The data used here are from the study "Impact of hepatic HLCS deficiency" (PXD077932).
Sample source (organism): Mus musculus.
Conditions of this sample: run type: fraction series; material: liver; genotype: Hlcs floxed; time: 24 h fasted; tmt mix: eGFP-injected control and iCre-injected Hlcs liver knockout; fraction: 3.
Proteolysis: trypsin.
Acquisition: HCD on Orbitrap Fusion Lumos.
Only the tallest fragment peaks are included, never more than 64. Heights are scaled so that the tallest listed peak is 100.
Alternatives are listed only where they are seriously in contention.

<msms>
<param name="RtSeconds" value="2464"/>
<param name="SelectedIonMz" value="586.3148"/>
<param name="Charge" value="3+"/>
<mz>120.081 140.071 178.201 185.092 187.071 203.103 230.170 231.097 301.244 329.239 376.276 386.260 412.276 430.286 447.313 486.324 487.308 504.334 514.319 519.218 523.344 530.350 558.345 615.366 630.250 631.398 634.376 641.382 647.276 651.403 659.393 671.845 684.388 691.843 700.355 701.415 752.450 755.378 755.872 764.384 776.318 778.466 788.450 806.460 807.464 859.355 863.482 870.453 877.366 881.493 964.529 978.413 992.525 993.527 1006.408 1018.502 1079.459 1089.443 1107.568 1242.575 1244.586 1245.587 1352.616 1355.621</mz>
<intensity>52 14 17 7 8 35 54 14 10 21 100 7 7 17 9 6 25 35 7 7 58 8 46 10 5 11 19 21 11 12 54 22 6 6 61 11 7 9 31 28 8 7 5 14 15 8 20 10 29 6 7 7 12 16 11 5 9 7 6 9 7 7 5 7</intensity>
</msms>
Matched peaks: y1 +K[+229.1629] 376.28; y2 +Q 504.33; b1 +[+229.1629]-V 329.24; b2 +T 430.29; b3 +Q 558.35; b4 +T 659.39; b5 +F 806.46; b6 +G 863.48; b7 +E 992.53; y2-H2O 486.32; y2-NH3 487.31; y4-CH4SO 701.42; b2-H2O 412.28; b4-H2O 641.38; b5-H2O 788.45; a1 301.24; a3 530.35; a4 631.40; a5 778.47; a7 964.53; imm F 120.08; tag ion 230.17; b5 M+1 807.46
What it could be:
  [+229.1629]-VTQTFGENM[+15.9949]QK[+229.1629] (firm, 99%)
Mods: a TMT 6/10/11-plex tag on the N-terminus, oxidation on M9 and a TMT 6/10/11-plex tag on K11; Formula: C70[13C]8H127N17[15N]2O24S; Explained intensity: 50%; Bonds covered: 9 of 10; Source protein: Apolipoprotein A-IV (Apoa4, P06728); Residues: 120-130; Organism: Mus musculus; Neutral mass: 1755.923 Da